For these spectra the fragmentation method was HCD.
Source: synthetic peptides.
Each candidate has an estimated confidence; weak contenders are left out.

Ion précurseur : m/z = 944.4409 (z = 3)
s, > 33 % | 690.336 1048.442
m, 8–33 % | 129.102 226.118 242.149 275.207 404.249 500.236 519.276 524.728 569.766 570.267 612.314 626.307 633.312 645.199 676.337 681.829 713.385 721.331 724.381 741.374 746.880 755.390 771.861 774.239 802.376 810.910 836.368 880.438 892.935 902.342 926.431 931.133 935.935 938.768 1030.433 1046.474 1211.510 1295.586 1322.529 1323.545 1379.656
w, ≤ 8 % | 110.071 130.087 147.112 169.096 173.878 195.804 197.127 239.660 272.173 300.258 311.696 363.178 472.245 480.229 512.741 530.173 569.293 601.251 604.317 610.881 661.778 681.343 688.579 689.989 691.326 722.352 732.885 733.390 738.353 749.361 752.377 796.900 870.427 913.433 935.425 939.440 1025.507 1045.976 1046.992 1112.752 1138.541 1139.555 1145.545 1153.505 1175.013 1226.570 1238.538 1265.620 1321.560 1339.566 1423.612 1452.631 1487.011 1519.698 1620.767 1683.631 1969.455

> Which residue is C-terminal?
Lysine, written K.

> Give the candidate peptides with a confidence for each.
AGIPQHHPPMAQNLQYPDDSDDEKK 99%

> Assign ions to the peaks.
1048.442 -> y9, 690.336 -> b13²⁺, 1211.510 -> y10, 810.910 -> b15²⁺, 741.374 -> b7, 746.880 -> b14²⁺, 836.368 -> y7, 500.236 -> internal PQHH, 681.829 -> b13-NH3²⁺, 721.331 -> y6, 129.102 -> y1-H2O, 713.385 -> a7, 645.199 -> internal PDDSDD, 524.728 -> y9²⁺, 1030.433 -> y9-H2O, 226.118 -> internal PQ, 1322.529 -> y11-NH3, 404.249 -> y3, 519.276 -> y4, 1295.586 -> y22²⁺, 633.312 -> b12²⁺, 938.768 -> p-NH3³⁺, 1379.656 -> b13, 242.149 -> b3, 275.207 -> y2, 1339.566 -> y11, 604.317 -> b6, 661.778 -> y11-NH3²⁺, 569.293 -> b11²⁺, 681.343 -> b13-H2O²⁺, 147.112 -> y1, 1265.620 -> b12, 530.173 -> internal PDDSD, 363.178 -> internal PQH, 738.353 -> b14-NH3²⁺, 1046.992 -> b19-H2O²⁺, 1452.631 -> y12, 1045.976 -> y18²⁺, 1321.560 -> y11-H2O, 1238.538 -> y21-NH3²⁺, 130.087 -> y1-NH3, 110.071 -> H immonium

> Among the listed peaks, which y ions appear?
y1, y2, y3, y4, y6, y7, y9, y10, y11, y12, y18 and y22.

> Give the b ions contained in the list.
b3, b6, b7, b11, b12, b13, b14 and b15.

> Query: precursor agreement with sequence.
Error +1.0 ppm vs. calculated m/z 944.4400.